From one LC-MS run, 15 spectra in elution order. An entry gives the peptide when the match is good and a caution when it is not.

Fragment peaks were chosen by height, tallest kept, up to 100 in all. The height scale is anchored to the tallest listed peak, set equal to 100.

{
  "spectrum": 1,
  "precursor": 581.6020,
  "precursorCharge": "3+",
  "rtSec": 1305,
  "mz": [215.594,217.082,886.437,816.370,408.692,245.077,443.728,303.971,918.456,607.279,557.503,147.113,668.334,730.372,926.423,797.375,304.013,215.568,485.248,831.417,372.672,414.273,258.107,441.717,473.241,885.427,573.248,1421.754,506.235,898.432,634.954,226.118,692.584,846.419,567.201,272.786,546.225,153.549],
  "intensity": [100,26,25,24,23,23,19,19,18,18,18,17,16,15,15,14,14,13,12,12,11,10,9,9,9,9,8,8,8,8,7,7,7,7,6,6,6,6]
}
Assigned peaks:
ion	m/z
y7	816.370
y7²⁺	408.692
y1	147.113
b6	668.334
b8	926.423
b7	797.375
y5-H2O	573.248
a8	898.432
First choice: RVPEADEEPQEEGEK picked at isotope +1, 0.85

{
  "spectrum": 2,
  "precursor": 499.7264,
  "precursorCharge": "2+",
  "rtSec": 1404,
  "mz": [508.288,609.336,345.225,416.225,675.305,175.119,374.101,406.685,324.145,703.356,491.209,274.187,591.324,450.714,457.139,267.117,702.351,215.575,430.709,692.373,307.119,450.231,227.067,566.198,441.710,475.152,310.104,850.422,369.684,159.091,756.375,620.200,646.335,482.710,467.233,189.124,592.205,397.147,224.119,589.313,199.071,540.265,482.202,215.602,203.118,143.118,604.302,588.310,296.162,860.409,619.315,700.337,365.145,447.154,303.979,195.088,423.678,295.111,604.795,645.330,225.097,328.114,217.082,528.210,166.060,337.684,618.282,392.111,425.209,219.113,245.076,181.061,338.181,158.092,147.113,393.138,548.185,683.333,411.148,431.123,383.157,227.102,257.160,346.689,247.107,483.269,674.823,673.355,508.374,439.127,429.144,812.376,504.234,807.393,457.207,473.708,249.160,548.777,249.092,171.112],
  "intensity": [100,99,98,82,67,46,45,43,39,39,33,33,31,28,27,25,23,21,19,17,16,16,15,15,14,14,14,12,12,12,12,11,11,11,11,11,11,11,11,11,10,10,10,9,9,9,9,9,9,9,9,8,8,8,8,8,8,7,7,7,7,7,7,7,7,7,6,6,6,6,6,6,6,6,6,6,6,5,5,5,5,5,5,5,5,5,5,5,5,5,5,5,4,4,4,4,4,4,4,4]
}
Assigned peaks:
ion	m/z
y4	416.225
y7	675.305
y1	175.119
y8²⁺	406.685
b2	324.145
p-NH3²⁺	491.209
imm. W	159.091
int. HGSD	397.147
y6	618.282
y1-NH3	158.092
First choice: WHGSDPSGR, 0.99

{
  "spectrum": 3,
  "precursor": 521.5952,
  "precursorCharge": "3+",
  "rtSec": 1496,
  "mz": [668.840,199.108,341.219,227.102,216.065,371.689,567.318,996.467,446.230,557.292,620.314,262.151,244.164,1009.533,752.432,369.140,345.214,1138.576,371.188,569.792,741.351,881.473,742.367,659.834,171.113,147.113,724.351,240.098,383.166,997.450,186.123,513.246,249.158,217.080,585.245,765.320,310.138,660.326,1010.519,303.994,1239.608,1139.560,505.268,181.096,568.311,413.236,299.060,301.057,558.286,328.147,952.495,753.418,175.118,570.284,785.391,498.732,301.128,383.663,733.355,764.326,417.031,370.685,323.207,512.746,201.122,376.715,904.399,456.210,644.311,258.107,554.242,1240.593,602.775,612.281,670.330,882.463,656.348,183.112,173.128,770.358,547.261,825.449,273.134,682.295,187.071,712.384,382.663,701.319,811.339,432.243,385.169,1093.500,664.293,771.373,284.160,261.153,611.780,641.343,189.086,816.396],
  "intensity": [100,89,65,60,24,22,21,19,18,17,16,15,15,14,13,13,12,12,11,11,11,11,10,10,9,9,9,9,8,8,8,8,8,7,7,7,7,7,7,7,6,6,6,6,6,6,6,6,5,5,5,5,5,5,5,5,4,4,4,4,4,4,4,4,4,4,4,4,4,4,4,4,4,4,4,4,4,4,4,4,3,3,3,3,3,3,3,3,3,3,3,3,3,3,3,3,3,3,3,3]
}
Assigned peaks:
ion	m/z
y13²⁺	668.840
a2	199.108
y3	341.219
b2	227.102
y5	567.318
b10	996.467
y13³⁺	446.230
y12²⁺	620.314
y2	244.164
y10	1009.533
y7	752.432
y11	1138.576
y11²⁺	569.792
y8	881.473
y13-H2O²⁺	659.834
y3²⁺	171.113
y1	147.113
y14-H2O²⁺	724.351
int. EGA-H2O	240.098
int. GK	186.123
int. EPT-H2O	310.138
y13-NH3²⁺	660.326
y12	1239.608
y10²⁺	505.268
int. EPT	328.147
y9	952.495
b10²⁺	498.732
y14²⁺	733.355
y3-H2O	323.207
y7²⁺	376.715
int. PTEGA	456.210
int. EGA	258.107
b5	554.242
b12-H2O²⁺	602.775
b12²⁺+i	612.281
b11²⁺	547.261
b7	682.295
int. EG	187.071
b8	811.339
y8-H2O²⁺	432.243
int. PTEG	385.169
b11	1093.500
b7-H2O	664.293
y5²⁺	284.160
b12²⁺	611.780
First choice: PEPTEGAEGKPEPPK, 0.99

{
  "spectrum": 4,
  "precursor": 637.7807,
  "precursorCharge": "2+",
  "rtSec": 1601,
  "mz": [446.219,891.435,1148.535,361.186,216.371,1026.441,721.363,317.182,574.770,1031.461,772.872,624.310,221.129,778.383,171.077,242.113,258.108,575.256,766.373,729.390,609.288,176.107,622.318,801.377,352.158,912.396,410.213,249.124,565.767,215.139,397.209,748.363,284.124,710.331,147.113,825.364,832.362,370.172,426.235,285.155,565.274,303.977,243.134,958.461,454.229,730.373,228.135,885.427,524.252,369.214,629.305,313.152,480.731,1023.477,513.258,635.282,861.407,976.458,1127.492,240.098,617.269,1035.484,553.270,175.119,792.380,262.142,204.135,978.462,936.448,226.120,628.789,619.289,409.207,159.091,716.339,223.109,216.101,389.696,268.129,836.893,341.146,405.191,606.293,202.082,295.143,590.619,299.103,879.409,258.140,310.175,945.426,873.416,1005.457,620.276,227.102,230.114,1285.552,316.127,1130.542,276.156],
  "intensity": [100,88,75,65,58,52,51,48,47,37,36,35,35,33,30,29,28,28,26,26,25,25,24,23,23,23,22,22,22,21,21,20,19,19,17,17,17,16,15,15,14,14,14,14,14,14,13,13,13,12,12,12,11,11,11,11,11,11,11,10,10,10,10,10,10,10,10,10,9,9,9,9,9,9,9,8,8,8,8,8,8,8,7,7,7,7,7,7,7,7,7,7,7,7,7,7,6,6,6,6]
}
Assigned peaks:
ion	m/z
y9	1026.441
a2	221.129
y5	609.288
y8	912.396
b2	249.124
y3	397.209
y6	710.331
y1	147.113
y7	825.364
y10	1127.492
y2	310.175
First choice: FTNSDTPN[Deamidated]SYK, 0.90

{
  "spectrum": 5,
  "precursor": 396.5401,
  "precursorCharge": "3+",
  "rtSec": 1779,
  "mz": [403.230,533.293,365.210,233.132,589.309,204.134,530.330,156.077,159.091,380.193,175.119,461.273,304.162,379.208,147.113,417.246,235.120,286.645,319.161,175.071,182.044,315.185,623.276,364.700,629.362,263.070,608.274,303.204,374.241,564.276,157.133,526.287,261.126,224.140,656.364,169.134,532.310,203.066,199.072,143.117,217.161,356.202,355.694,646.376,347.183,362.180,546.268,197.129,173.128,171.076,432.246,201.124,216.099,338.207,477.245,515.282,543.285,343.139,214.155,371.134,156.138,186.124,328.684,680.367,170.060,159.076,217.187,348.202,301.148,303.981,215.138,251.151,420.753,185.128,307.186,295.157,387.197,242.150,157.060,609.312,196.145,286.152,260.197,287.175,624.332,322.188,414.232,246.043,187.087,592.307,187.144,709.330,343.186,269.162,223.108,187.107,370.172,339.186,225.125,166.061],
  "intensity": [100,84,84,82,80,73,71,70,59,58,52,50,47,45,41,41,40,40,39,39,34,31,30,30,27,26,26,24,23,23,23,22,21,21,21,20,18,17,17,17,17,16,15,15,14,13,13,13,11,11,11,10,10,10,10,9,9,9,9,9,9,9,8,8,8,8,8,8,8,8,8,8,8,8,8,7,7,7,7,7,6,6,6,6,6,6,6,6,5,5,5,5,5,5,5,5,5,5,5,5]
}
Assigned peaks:
ion	m/z
y5	461.273
y6-NH3²⁺	304.162
y1	147.113
b2	235.120
y3	303.204
y4	374.241
b5	564.276
y7-H2O²⁺	347.183
b5-H2O	546.268
b4	477.245
b3	348.202
y6	624.332
b6-H2O	709.330
First choice: PHLESYSAGVK, 0.90

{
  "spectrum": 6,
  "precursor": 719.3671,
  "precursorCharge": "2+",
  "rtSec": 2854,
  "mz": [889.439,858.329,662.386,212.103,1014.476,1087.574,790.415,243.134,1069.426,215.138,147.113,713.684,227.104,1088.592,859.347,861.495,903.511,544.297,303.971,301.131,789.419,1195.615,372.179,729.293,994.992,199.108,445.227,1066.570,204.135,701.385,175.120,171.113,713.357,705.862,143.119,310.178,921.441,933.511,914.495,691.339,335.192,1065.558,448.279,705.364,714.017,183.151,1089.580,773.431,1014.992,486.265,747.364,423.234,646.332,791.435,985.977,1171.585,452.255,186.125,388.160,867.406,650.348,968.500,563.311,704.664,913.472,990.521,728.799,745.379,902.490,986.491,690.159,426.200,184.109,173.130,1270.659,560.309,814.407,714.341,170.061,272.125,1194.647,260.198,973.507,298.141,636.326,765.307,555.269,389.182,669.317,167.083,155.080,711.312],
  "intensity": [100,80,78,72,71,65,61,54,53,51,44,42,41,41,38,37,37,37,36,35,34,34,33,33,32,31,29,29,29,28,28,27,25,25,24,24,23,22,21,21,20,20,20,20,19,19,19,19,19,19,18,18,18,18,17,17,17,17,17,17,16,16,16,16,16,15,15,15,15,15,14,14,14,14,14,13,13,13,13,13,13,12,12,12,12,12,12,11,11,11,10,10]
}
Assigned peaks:
ion	m/z
y7+i	790.415
b2	243.134
a2	215.138
y1	147.113
y7	789.419
b3	372.179
y9+i	1066.570
y2	204.135
y9	1065.558
y2-H2O	186.125
y8	902.490
y5	560.309
First choice: LEEYLTQQEVGK picked at isotope +1, 0.80

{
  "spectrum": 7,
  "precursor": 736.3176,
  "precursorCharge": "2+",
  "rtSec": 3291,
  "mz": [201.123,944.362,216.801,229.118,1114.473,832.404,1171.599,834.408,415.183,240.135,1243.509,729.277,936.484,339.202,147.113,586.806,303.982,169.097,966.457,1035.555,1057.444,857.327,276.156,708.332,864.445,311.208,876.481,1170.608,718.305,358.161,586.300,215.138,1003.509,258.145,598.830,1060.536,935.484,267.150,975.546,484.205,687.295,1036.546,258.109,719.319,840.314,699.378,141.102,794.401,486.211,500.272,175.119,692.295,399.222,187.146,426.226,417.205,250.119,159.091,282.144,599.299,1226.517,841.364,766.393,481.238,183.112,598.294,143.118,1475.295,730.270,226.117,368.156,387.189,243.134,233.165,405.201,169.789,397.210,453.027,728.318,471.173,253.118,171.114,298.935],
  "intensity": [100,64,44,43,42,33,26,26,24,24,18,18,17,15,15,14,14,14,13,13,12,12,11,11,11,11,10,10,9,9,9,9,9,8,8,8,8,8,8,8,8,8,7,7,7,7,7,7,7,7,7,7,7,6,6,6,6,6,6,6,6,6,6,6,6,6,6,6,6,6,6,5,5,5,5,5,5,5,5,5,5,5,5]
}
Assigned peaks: no assignments
First choice: no peptide assigned

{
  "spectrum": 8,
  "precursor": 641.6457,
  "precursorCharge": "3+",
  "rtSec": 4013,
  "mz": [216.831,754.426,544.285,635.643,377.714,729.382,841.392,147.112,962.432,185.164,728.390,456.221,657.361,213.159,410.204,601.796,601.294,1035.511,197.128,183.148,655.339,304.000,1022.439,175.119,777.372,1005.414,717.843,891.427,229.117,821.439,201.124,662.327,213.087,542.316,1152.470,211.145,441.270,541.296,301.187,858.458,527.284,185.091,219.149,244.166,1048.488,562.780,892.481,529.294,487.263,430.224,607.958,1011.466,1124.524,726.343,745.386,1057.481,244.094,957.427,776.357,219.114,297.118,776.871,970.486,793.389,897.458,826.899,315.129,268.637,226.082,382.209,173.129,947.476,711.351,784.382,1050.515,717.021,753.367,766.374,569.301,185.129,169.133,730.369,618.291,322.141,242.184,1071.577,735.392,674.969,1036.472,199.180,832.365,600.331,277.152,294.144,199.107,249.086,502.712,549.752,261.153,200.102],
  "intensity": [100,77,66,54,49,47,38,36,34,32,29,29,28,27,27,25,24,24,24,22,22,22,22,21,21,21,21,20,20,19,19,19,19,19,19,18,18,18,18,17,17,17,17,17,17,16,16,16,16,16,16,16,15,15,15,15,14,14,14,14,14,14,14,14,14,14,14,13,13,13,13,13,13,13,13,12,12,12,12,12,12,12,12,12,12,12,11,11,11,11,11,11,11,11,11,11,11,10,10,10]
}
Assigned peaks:
ion	m/z
y8	754.426
y6	544.285
p-H2O³⁺	635.643
y8²⁺	377.714
y16²⁺	841.392
y7	657.361
b9	1022.439
y1	175.119
y15²⁺+i	777.372
b9-NH3	1005.414
y14-NH3²⁺	717.843
b10-NH3	1152.470
y5	487.263
y14²⁺	726.343
y15²⁺	776.871
First choice: QLETEEQAAFPLGGASPR, carrying a sodium ion in place of a proton (+21.982 Da) at an undetermined site, 0.90

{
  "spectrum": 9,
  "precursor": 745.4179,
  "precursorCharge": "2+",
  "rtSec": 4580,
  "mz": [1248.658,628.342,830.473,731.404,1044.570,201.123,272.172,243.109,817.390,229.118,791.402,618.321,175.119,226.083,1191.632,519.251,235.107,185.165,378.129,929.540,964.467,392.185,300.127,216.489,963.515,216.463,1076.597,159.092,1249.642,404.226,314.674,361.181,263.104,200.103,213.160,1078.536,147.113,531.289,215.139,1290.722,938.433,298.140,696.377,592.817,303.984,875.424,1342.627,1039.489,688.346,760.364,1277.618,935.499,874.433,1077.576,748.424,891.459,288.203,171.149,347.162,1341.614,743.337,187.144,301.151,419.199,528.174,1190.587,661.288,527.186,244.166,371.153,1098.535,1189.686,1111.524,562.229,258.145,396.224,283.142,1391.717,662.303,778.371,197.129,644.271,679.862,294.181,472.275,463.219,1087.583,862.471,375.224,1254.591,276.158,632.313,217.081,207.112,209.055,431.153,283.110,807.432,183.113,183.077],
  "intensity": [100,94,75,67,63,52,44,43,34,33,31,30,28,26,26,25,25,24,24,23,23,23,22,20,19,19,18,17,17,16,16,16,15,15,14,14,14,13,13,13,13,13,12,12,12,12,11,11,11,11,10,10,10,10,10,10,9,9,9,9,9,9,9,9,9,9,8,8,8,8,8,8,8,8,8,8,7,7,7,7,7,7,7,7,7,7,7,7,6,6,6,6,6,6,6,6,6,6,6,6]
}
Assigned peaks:
ion	m/z
y6-NH3	731.404
y8	963.515
y9	1076.597
b2	200.103
y1	147.113
y11	1290.722
y6	748.424
b3	301.151
y10	1189.686
y2-H2O	258.145
b4-H2O	396.224
b3-H2O	283.142
y7	862.471
y3	375.224
y2	276.158
b2-NH3	183.077
First choice: AQTLLTNPLYVEK, 0.90

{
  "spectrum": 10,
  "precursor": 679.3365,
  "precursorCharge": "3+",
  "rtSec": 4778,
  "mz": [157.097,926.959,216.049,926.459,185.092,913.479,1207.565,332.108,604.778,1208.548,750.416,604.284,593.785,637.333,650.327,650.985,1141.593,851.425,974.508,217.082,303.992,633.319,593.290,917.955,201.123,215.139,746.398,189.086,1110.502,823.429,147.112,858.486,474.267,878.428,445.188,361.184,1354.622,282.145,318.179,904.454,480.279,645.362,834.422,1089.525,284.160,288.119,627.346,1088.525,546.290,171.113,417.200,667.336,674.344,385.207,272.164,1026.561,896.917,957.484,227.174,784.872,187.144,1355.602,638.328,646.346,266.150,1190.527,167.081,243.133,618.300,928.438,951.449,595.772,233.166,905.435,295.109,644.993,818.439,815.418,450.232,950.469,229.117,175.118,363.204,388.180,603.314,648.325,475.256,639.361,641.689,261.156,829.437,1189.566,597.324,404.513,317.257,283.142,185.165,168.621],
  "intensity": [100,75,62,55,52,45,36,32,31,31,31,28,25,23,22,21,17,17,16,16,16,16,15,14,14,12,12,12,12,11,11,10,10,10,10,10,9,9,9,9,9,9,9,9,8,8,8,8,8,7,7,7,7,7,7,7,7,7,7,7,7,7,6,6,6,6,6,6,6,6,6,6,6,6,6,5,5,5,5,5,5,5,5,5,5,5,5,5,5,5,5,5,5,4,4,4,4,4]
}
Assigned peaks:
ion	m/z
a2	157.097
y17²⁺+i	926.959
y17²⁺	926.459
b2	185.092
y11	1207.565
y11²⁺	604.284
y18³⁺	650.327
y17-NH3²⁺	917.955
y10	1110.502
y1	147.112
y12	1354.622
b3	282.145
y3	318.179
int. PSVTLF	645.362
y15²⁺	834.422
int. PSV	284.160
y6	674.344
int. PSVT	385.207
y14²⁺	784.872
int. PSV-H2O	266.150
y11-NH3	1190.527
b2-H2O	167.081
y11-NH3²⁺	595.772
b5-H2O	450.232
y2	261.156
b8	829.437
y11-H2O	1189.566
First choice: SPPSVTLFPPSTEELNGNK plus a sodium ion in place of a proton (+21.982 Da), site not determined, 0.90

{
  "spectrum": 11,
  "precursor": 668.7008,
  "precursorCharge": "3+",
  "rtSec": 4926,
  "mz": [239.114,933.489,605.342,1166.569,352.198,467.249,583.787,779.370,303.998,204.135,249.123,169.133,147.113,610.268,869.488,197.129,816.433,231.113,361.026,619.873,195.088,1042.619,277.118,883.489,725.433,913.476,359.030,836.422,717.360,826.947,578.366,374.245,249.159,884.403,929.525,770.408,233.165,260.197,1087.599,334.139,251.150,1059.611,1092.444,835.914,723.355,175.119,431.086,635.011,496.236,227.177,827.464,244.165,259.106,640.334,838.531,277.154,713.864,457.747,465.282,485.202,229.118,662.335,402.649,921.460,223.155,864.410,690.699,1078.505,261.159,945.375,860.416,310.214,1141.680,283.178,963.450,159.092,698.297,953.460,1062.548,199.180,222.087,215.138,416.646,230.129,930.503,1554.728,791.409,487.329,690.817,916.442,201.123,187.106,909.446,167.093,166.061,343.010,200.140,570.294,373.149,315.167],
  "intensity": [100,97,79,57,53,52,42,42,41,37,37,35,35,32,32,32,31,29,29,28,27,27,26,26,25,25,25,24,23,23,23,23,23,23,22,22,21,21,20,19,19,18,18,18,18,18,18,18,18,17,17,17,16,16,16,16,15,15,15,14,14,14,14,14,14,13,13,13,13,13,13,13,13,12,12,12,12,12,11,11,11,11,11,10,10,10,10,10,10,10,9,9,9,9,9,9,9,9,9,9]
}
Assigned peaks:
ion	m/z
b2	239.114
y10	1166.569
b3	352.198
y10²⁺	583.787
y2	204.135
y1	147.113
y15²⁺	883.489
b6	725.433
y14²⁺	826.947
b5	578.366
int. LLF	374.245
y8	884.403
y13²⁺	770.408
y4	496.236
y11²⁺	640.334
y12²⁺	713.864
b4	465.282
y6	698.297
int. ILLF	487.329
y2-NH3	187.106
y3²⁺	167.093
y3-H2O	315.167
First choice: THILLFLPK[Carbamidomethyl]SVSDYEGK, 0.75

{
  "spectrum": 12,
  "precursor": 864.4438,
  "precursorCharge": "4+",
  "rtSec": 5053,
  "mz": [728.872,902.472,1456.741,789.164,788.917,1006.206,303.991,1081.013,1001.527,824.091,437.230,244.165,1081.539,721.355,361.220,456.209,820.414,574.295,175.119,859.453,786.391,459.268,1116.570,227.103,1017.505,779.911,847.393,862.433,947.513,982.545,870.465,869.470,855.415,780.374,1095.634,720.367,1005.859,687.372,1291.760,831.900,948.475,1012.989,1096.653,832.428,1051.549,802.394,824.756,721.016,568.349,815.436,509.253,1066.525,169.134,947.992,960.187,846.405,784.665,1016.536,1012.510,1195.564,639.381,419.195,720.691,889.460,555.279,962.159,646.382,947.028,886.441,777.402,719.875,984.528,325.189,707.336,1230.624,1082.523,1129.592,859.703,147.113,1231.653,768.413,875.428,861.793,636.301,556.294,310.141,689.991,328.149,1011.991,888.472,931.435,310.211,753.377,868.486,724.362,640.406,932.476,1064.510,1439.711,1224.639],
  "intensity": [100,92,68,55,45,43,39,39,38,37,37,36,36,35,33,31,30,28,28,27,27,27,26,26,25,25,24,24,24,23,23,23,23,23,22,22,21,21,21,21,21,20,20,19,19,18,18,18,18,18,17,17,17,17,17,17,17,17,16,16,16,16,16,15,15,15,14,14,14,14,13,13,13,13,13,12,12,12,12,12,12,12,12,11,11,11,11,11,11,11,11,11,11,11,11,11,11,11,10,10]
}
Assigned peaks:
ion	m/z
b3	437.230
y2	244.165
b17³⁺	721.355
b4	574.295
y9	982.545
y8	869.470
y10	1095.634
b15²⁺	948.475
b16²⁺	1012.989
y5	568.349
y6	639.381
y1	147.113
y7	768.413
b14-NH3²⁺	875.428
First choice: IWHHSFYNELRVAP[Oxidation]EEHPTLLTEAPLNPK, 0.30

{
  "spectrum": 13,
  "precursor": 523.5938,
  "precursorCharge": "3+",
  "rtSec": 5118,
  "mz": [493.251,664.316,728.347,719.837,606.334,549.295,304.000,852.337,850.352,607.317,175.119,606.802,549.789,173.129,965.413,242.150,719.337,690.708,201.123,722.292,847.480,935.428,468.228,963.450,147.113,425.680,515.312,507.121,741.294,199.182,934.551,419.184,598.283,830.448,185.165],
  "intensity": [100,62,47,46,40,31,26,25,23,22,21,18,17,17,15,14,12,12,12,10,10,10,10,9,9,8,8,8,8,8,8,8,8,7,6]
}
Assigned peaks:
ion	m/z
y4	493.251
y11²⁺	664.316
y12²⁺	728.347
y12-NH3²⁺	719.837
y5	606.334
y9²⁺	549.295
b7	850.352
y1	175.119
y10²⁺	606.802
b2	242.150
y12-H2O²⁺	719.337
b6	722.292
y7	847.480
b8	963.450
y10-NH3²⁺	598.283
y7-NH3	830.448
First choice: IQDDIDQIIGFNR with a sodium ion in place of a proton (+21.982 Da) (unlocalised), 0.90

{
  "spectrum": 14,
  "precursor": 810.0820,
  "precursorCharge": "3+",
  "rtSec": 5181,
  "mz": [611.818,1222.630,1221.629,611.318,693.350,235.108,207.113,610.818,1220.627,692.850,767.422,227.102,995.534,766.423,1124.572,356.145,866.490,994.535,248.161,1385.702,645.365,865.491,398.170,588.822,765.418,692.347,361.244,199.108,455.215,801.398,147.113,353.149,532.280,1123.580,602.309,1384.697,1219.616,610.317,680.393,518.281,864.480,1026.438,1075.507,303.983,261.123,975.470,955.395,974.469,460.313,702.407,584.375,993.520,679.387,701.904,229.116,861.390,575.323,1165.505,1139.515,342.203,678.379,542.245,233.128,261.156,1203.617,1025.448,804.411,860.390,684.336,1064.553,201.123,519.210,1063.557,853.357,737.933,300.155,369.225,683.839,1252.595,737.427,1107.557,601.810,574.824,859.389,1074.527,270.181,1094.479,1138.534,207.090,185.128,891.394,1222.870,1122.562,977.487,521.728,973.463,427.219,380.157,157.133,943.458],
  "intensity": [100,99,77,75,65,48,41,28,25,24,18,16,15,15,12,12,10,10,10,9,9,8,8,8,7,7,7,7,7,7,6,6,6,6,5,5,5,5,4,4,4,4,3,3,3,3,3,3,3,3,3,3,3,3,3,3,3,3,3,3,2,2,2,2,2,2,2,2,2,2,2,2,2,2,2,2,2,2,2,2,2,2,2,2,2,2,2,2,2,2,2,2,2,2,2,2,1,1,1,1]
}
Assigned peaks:
ion	m/z
b11²⁺	645.365
b10²⁺	588.822
y1	147.113
b9²⁺	532.280
y10	1026.438
y11-CH4SO	1075.507
y9	955.395
b12²⁺+i	702.407
b12²⁺	701.904
y11	1139.515
y3	261.156
p-NH3³⁺	804.411
b9+i	1064.553
b9	1063.557
b13²⁺+i	737.933
b3	300.155
y12	1252.595
b13²⁺	737.427
b2	185.128
y9-CH4SO	891.394
y20²⁺	1122.562
a2	157.133
First choice: LADLIERDHLLLATM[Oxidation]EAMN[Deamidated]GGK, 0.15; else LADLIERDHLLLATMEAM[Oxidation]N[Deamidated]GGK, 0.10
The fragments leave the site open.

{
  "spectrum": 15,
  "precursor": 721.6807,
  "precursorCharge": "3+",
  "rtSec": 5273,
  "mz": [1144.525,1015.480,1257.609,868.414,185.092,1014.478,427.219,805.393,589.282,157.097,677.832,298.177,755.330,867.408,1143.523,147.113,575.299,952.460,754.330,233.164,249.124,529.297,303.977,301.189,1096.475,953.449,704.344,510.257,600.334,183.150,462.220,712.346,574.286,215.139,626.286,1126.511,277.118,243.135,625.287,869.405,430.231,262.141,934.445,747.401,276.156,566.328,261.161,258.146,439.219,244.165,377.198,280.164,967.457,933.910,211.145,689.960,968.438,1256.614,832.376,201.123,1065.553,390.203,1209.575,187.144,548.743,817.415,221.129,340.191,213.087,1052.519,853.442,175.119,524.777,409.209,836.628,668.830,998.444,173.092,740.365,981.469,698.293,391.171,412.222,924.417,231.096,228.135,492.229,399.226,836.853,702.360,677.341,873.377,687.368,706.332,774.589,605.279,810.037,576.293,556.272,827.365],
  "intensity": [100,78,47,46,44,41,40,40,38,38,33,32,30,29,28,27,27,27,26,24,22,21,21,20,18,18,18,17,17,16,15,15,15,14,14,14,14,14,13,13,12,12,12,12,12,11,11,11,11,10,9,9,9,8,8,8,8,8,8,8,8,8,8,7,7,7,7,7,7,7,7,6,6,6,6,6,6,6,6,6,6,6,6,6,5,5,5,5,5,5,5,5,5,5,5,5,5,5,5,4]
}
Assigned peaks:
ion	m/z
y11+i	1015.480
y10-H2O+i	868.414
y11	1014.478
b4	427.219
b3	298.177
y10-H2O	867.408
y3	276.156
y3-H2O	258.146
b3-H2O	280.164
b2	201.123
y5	390.203
b4-H2O	409.209
a4	399.226
b7-H2O	706.332
b5	556.272
First choice: LSPEEPAPETPETPEAPGGSAV picked at isotope +1, 0.45

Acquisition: The sample under study is from Bos taurus. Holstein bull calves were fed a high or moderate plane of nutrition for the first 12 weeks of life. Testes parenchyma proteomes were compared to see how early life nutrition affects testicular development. Sample conditions: material: testes parenchyma. Protease: trypsin. Acquired on Q Exactive with HCD.